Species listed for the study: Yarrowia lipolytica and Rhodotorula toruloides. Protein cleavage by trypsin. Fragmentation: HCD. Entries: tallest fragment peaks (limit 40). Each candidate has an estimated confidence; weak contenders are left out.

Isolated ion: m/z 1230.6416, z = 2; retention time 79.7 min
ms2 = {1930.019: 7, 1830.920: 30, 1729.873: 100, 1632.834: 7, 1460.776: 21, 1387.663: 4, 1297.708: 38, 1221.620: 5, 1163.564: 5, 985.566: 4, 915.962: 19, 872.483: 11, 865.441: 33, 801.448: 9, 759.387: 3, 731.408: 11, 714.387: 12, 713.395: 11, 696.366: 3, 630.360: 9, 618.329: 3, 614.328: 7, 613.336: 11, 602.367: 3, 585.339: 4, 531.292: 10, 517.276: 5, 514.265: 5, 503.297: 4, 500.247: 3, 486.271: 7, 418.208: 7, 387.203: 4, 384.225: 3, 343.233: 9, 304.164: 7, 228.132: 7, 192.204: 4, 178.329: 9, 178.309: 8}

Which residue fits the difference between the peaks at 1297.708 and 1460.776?
A difference of 163.068 is observed; it matches tyrosine (Y), residue mass 163.063.

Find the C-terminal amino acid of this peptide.
Residue: lysine (K).

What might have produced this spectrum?
  INVGFVTPGDYPNTIASGSLNPVK	confident, 99%

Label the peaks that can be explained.
- y17+, 1729.873
- y13+, 1297.708
- y17++, 865.441
- y18+, 1830.920
- y14+, 1460.776
- y18++, 915.962
- b7-NH3+, 714.387
- b6-NH3+, 613.336
- y9+, 872.483
- b7-H2O+, 713.395
- b7+, 731.408
- b5+, 531.292
- b6+, 630.360
- y3+, 343.233
- y8+, 801.448
- b2+, 228.132
- y16+, 1632.834
- internal-VGF, 304.164
- internal-NVGF, 418.208
- b5-NH3+, 514.265
- b11+, 1163.564
- a5+, 503.297
- y10+, 985.566
- b4+, 384.225
- a6+, 602.367

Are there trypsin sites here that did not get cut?
None.

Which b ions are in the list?
b2, b4, b5, b6, b7 and b11.